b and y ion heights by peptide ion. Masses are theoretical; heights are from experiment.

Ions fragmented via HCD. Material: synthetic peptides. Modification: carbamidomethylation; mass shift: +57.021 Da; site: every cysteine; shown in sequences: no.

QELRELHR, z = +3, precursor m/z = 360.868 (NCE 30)
156.59 | 0.153 <y2++>
175.12 | 1.000 <y1>
213.13 | 0.117 <y3++>
312.18 | 0.618 <y2>
355.71 | 0.276 <y5++>
412.25 | 0.542 <y6++>
425.26 | 0.164 <y3>
453.74 | 0.031 <b7++>
476.77 | 0.194 <y7++>
554.30 | 0.124 <y4>

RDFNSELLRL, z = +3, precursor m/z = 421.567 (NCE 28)
132.10 | 0.180 <y1>
257.69 | 0.060 <y4++>
272.14 | 0.144 <b2>
288.20 | 0.214 <y2>
401.29 | 0.898 <y3>
419.20 | 0.303 <b3>
514.37 | 1.000 <y4>
533.25 | 0.466 <b4>
620.28 | 0.329 <b5>
643.41 | 0.274 <y5>
749.32 | 0.207 <b6>

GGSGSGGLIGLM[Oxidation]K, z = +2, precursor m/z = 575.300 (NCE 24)
147.11 | 0.285 <y1>
202.08 | 0.199 <b3>
259.10 | 0.167 <b4>
294.15 | 0.330 <y2>
346.14 | 0.236 <b5>
446.25 | 0.089 <y9++>
464.25 | 1.000 <y4>
474.76 | 0.171 <y10++>
518.28 | 0.261 <y11++>
546.79 | 0.170 <y12++>
573.26 | 0.174 <b8>
577.34 | 0.517 <y5>
686.35 | 0.176 <b9>
690.42 | 0.100 <y6>
747.44 | 0.344 <y7>
804.46 | 0.674 <y8>
856.45 | 0.144 <b11>
891.50 | 0.309 <y9>

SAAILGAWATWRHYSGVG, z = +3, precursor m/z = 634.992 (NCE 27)
159.08 | 0.336 <b2>
230.11 | 0.511 <b3>
343.20 | 0.267 <b4>
456.28 | 0.050 <b5>
482.22 | 0.020 <y5>
619.28 | 0.023 <y6>
660.32 | 0.075 <y11++>
695.84 | 0.065 <y12++>
724.35 | 0.826 <y13++>
775.38 | 0.059 <y7>
780.89 | 1.000 <y14++>
836.42 | 0.049 <b15++>
837.43 | 0.365 <y15++>
872.95 | 0.490 <y16++>
961.46 | 0.070 <y8>
1062.51 | 0.110 <y9>
1133.55 | 0.080 <y10>
1319.63 | 0.023 <y11>

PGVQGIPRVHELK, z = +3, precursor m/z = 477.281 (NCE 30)
147.11 | 0.849 <y1>
155.08 | 0.830 <b2>
254.15 | 0.253 <b3>
260.20 | 0.601 <y2>
382.21 | 0.081 <b4>
389.24 | 0.194 <y3>
439.23 | 0.163 <b5>
439.76 | 0.089 <y7++>
521.30 | 0.188 <b10++>
524.82 | 0.281 <y9++>
552.31 | 0.063 <b6>
585.82 | 0.678 <b11++>
588.85 | 0.455 <y10++>
638.38 | 0.236 <y11++>
666.89 | 1.000 <y12++>
878.52 | 0.325 <y7>
1048.63 | 0.077 <y9>